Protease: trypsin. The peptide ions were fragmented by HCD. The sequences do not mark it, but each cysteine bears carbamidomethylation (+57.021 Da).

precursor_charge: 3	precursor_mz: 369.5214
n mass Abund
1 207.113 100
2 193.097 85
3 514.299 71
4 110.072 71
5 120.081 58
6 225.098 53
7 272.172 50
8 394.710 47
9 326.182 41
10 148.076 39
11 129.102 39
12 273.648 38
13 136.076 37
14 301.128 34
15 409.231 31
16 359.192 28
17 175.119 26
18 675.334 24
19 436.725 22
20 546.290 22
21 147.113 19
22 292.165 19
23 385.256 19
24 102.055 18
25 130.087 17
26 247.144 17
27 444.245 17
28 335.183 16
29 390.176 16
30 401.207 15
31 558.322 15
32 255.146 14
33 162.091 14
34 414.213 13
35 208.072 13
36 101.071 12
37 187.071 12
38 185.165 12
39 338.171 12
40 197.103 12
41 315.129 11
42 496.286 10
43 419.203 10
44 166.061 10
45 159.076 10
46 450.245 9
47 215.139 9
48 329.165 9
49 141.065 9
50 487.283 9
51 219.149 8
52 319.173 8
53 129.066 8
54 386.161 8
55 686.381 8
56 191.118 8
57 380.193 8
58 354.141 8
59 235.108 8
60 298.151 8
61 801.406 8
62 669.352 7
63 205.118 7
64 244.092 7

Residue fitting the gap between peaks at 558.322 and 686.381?
A difference of 128.059 is observed; it matches glutamine (Q), residue mass 128.059.

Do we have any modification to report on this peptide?
None.

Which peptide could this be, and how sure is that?
SFADQAKPDK (prob. 0.99)

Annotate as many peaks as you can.
Q immonium = 101.071, F immonium = 120.081, y(1)-H2O = 129.102, y(1)-NH3 = 130.087, y(1) = 147.113, a(2) = 207.113, b(2) = 235.108, int. ADQ = 315.129, y(6)-NH3^2+ = 335.183, y(3) = 359.192, y(7)^2+ = 401.207, y(8)^2+ = 436.725, y(4) = 487.283, y(5) = 558.322, y(6)-NH3 = 669.352, y(6) = 686.381, y(7) = 801.406

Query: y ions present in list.
y1, y3, y4, y5, y6, y7 and y8.

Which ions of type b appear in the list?
b2.